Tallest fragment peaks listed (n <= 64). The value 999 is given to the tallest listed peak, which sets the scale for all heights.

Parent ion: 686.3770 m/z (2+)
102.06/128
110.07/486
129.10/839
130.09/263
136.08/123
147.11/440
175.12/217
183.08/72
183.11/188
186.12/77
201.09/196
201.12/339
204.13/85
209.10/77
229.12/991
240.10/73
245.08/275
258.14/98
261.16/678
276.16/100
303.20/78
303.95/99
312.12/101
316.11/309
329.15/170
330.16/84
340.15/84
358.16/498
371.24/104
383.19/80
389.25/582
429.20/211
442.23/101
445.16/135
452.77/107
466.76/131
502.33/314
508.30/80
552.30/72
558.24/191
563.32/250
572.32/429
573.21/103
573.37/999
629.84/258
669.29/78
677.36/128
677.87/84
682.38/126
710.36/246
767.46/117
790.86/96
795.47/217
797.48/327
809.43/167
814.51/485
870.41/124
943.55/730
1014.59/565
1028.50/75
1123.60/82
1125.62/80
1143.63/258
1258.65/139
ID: LDEAEQLALKGGK, 50%; or LDEAEQIALKGGK, 50%
Neutral mass: 1370.739 Da
Interpreted peaks under the best match: 147.11: y1 | 204.13: y2 | 261.16: y3 | 389.25: y4 | 502.33: y5 | 573.37: y6 | 814.51: y8 | 943.55: y9 | 1014.59: y10 | 1143.63: y11 | 572.32: y11 2+ | 1258.65: y12 | 629.84: y12 2+ | 229.12: b2 | 358.16: b3 | 429.20: b4 | 558.24: b5 | 870.41: b8 | 129.10: y1-H2O | 130.09: y1-NH3 | 186.12: y2-H2O | 371.24: y4-H2O | 797.48: y8-NH3 | 1125.62: y11-H2O | 563.32: y11-H2O 2+ | 340.15: b3-H2O | 201.12: a2 | 330.16: a3 | 677.87: precursor-NH3 2+ | 183.08: int. EA-H2O | 201.09: int. EA | 245.08: int. DE | 316.11: int. DEA | 329.15: int. AEQ | 442.23: int. AEQL | 445.16: int. DEAE | 102.06: immonium E

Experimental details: The sample derives from Mus musculus. Digestion: trypsin. Spectra from Q Exactive HF, fragmentation method HCD.